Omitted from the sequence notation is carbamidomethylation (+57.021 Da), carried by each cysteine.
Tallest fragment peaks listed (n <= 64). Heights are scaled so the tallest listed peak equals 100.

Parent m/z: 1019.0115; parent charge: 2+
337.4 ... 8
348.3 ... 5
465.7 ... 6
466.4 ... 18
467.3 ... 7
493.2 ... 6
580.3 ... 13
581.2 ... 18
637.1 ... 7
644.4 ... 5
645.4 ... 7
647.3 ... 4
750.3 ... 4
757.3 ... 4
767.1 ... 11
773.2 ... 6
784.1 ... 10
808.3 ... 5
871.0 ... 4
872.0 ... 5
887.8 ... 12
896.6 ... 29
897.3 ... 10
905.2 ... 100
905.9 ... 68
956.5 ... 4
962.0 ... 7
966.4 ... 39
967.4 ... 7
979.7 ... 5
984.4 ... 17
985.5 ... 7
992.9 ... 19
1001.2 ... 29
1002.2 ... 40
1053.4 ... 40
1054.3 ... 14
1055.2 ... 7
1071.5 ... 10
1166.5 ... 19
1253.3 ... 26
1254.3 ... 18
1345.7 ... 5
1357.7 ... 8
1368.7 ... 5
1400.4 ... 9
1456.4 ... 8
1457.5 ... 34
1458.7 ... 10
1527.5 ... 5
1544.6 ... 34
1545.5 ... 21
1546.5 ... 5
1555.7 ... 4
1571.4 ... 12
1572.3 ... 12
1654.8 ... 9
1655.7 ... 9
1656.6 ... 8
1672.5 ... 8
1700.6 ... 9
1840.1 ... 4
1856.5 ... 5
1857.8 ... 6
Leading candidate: NLHQSGFSLSGTQVDEGVR[Label:13C(6)], 99%
PTMs: a heavy SILAC label on R19
Molecular formula: C79[13C]6H135N27O31
Error: +3.2 ppm
Explained intensity: 67%
Bond coverage: 16 of 18
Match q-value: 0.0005
Species: Mus musculus
Precursor neutral mass: 2036.008 Da
Explained peaks:
466.4 → y4+
581.2 → y5+
808.3 → y7+
966.4 → y9+
1053.4 → y10+
1166.5 → y11+
1253.3 → y12+
1400.4 → y13+
1457.5 → y14+
1544.6 → y15+
1672.5 → y16+
905.2 → y17++
962.0 → y18++
493.2 → b4+
580.3 → b5+
637.1 → b6+
784.1 → b7+
984.4 → b9+
1071.5 → b10+
1357.7 → b13+
1456.4 → b14+
1571.4 → b15+
1700.6 → b16+
1856.5 → b18+
1527.5 → y15-NH3+
1654.8 → y16-H2O+
896.6 → y17-H2O++
767.1 → b7-NH3+
467.3 → y4+ isotope
985.5 → b9+ isotope
1054.3 → y10+ isotope
1254.3 → y12+ isotope
1458.7 → y14+ isotope
1545.5 → y15+ isotope
1572.3 → b15+ isotope
1655.7 → y16-H2O+ isotope

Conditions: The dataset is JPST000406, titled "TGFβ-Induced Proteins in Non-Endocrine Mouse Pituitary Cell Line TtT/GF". Sample from Mus musculus. Sample details: strain: TtT/GF; material: cultured cells; silac mix: vehicle (light) and SB431542 TGFβ receptor I inhibitor (heavy); fraction: fraction 8. The protein sample was treated with trypsin for digestion. The instrument was LTQ Orbitrap. Fragment m/z values are accurate only to about 0.5.